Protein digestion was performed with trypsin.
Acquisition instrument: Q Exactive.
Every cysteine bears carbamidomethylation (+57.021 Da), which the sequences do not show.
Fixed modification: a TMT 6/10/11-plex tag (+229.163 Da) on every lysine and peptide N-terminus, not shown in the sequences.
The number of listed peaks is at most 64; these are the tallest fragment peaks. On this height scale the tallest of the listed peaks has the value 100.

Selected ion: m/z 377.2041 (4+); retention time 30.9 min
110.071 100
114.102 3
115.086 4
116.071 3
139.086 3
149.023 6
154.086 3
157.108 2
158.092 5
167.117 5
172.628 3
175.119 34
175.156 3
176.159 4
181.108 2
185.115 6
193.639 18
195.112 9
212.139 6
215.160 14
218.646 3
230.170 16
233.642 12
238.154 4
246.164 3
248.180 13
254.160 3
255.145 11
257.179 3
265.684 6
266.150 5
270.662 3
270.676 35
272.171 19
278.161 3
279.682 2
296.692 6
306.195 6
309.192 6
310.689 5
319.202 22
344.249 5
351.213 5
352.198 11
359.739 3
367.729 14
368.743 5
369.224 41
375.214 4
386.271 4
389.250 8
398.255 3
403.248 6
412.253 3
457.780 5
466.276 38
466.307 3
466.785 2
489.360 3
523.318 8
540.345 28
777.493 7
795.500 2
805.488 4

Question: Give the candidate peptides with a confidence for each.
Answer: RAT[+79.9663]PPAHPPPR
Certainty: near certain, 99%
Close rivals: none in contention

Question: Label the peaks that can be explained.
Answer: 175.119 = y1 | 272.171 = y2 | 369.224 = y3 | 185.115 = y3(2+) | 466.276 = y4 | 233.642 = y4(2+) | 386.271 = b1 | 193.639 = b1(2+) | 157.108 = y1-H2O | 158.092 = y1-NH3 | 254.160 = y2-H2O | 255.145 = y2-NH3 | 351.213 = y3-H2O | 352.198 = y3-NH3 | 540.345 = b3-H3PO4 | 270.676 = b3-H3PO4(2+) | 319.202 = b4-H3PO4(2+) | 367.729 = b5-H3PO4(2+) | 805.488 = b6-H3PO4 | 403.248 = b6-H3PO4(2+) | 167.117 = int(PP-CO) | 195.112 = int(PP) | 266.150 = int(PPA) | 110.071 = Imm-H | 230.170 = intact tag

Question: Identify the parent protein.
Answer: Alpha-tubulin N-acetyltransferase 1 (ATAT1, Q5SQI0), residues 259 to 269.

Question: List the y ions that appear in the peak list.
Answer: y1, y2, y3 and y4.

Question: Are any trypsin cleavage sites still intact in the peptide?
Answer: Yes; the enzyme missed 1, after R1.